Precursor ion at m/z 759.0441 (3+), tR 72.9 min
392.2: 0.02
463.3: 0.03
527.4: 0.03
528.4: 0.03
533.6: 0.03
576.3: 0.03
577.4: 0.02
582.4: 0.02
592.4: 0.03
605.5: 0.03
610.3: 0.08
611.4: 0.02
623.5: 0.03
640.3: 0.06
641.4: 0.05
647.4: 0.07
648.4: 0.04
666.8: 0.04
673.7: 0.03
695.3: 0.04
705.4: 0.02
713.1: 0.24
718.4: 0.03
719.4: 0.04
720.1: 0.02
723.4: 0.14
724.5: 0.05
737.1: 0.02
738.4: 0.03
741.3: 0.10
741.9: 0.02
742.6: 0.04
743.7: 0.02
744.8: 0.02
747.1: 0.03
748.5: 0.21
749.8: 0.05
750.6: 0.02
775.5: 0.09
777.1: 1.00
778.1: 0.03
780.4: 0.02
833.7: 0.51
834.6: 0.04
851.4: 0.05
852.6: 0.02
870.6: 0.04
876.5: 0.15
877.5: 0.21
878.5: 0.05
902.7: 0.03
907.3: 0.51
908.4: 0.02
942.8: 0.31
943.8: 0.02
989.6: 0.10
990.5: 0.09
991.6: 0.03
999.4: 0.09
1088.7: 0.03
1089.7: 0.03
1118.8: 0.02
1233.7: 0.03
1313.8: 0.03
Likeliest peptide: YDIAFIGAPFDTGTSYRPGAR
Match probability: 99%
PTMs: none
Molecular formula: C104H151N27O31
Calculated monoisotopic mass: 2274.1069 Da
Mass error: +1.6 ppm
Backbone bonds with an ion: 9 of 20
Termini: one end was not made by the enzyme
Stretches of unproven order: Y1-D2, P9-D11, T12-S15, Y16-R21
Explained peaks:
* 777.1 = y(15)^2+
* 907.3 = y(17)^2+ or y(8)
* 833.7 = y(16)^2+
* 942.8 = y(18)^2+
* 713.1 = y(13)^2+
* 748.5 = y(14)^2+
* 723.4 = b(6)
* 999.4 = y(19)^2+
* 610.3 = b(5)
* 851.4 = b(8)
* 724.5 = b(6) 13C
* 719.4 = y(6)
* 533.6 = y(10)^2+
* 463.3 = b(4)
* 852.6 = b(8) 13C
* 392.2 = b(3)
* 780.4 = b(7)
* 611.4 = b(5) 13C

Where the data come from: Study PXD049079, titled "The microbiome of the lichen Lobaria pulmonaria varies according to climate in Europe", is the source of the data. Protein digestion was performed with trypsin. Run on LTQ Orbitrap Elite, fragmented with CID. Fragment m/z values are accurate only to about 0.5.